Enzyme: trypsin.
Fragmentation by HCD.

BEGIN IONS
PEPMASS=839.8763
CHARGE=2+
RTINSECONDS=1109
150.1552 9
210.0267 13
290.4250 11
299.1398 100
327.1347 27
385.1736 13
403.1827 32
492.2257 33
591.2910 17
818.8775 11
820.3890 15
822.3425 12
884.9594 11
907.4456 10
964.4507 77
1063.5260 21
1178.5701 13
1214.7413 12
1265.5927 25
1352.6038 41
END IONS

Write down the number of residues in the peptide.
Peptide length = 15 residues.

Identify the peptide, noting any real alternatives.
{"YYSSDVGSTQVC(cam)ANK": "99%"}

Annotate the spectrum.
| m/z | ion |
|---|---|
| 299.1398 | a2 |
| 327.1347 | b2 |
| 492.2257 | y4 |
| 591.2910 | y5 |
| 820.3890 | y7 |
| 907.4456 | y8 |
| 964.4507 | y9 |
| 1063.5260 | y10 |
| 1178.5701 | y11 |
| 1265.5927 | y12 |
| 1352.6038 | y13 |

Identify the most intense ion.
Ion: a2. m/z: 299.1398. Corresponds to the first 2 residues (YY), charge 1+, minus CO.

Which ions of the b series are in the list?
b2.

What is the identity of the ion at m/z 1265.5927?
The ion at m/z 1265.5927 is y12, corresponding to the last 12 residues (SDVGSTQVCANK), charge 1+.

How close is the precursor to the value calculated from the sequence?
With a calculated m/z of 839.8725, the error comes to +4.5 ppm.